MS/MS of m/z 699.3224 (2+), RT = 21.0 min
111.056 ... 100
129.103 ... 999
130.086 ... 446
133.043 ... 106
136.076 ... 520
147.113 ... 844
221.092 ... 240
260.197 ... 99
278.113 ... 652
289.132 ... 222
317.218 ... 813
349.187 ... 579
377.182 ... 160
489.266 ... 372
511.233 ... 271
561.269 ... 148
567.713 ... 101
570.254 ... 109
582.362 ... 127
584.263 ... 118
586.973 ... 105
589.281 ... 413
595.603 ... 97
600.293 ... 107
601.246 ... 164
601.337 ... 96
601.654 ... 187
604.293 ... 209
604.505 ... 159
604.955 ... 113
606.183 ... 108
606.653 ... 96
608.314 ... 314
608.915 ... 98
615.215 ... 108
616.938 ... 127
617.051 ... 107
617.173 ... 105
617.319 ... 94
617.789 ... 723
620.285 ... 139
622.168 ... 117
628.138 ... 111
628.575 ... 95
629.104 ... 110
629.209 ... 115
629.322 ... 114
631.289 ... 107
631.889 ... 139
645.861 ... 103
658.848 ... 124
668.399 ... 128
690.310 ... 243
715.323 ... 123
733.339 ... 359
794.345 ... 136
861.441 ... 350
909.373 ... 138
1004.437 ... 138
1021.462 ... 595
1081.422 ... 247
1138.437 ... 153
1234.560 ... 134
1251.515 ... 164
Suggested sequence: YGGVC[Carbamidomethyl]KEDGDGLK
Confidence: 99%
PTMs: carbamidomethylation on C5; Molecular formula: C58H92N16O22S; Theoretical neutral mass: 1396.6293 Da; Precursor error: +0.7 ppm; Share of listed intensity explained: 67%; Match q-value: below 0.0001; Order not shown by the fragments: C5-K6, G9-D10
Fragment annotation: 129.103 = y1-H2O+, 130.086 = y1-NH3+, 133.043 = Imm-C(cam), 136.076 = Imm-Y, 147.113 = y1+, 221.092 = b2+, 260.197 = y2+, 278.113 = b3+, 289.132 = internal C[Carbamidomethyl]K, 317.218 = y3+, 349.187 = a4+, 377.182 = b4+, 489.266 = y5+, 511.233 = y9++, 589.281 = y11++, 604.293 = y6+, 617.789 = y12++, 690.310 = prec-H2O++, 715.323 = y7-H2O+, 733.339 = y7+, 794.345 = b7+, 909.373 = b8+, 1004.437 = y9-NH3+, 1021.462 = y9+, 1081.422 = b10+, 1138.437 = b11+, 1234.560 = y12+

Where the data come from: Organisms in this study: Homo sapiens and Mus musculus. Recorded for this sample: strain: hiPSC-derived induced neurons; material: induced neurons; time: 3 weeks; extract: postsynaptic density fraction. The enzyme used for digestion was trypsin. Acquisition: HCD on Q Exactive.